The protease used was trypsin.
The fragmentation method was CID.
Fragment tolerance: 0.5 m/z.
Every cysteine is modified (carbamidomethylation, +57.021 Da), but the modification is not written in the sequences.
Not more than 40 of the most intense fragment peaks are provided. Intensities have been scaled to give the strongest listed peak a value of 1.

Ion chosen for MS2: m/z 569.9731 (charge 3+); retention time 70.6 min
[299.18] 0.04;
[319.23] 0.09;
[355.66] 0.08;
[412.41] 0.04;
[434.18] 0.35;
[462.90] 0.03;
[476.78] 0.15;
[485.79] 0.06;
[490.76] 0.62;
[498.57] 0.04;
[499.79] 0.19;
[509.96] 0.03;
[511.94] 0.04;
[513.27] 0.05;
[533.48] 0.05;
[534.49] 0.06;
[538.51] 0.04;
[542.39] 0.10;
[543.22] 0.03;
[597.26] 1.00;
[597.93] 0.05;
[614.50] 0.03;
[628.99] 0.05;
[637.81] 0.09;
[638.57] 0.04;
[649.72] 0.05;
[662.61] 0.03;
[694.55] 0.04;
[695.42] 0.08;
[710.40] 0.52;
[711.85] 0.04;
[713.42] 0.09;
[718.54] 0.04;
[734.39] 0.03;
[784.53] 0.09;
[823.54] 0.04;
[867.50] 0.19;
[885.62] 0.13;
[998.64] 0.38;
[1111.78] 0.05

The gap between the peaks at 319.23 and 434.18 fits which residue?
The gap comes to 114.95. The residue that fits is aspartate (D), residue mass 115.03.

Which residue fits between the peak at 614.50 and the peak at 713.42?
The residue matching the gap of 98.92 is valine (V), residue mass 99.07.

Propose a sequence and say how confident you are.
KGLEWVATIIYDGSR (very high)

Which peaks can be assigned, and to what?
319.23 is y3+ | 355.66 is y6++ | 412.41 is y7++ | 434.18 is y4+ | 462.90 is y8++ | 490.76 is b9-H2O++ | 498.57 is y9++ | 499.79 is b9++ | 597.26 is y5+ | 614.50 is b5+ | 628.99 is b11-H2O++ | 637.81 is b11++ | 695.42 is b12++ or b6-H2O+ | 710.40 is y6+ | 713.42 is b6+ | 784.53 is b7+ | 823.54 is y7+ | 867.50 is b8-H2O+ | 885.62 is b8+ | 998.64 is b9+ | 1111.78 is b10+

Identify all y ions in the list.
y3, y4, y5, y6, y7, y8 and y9.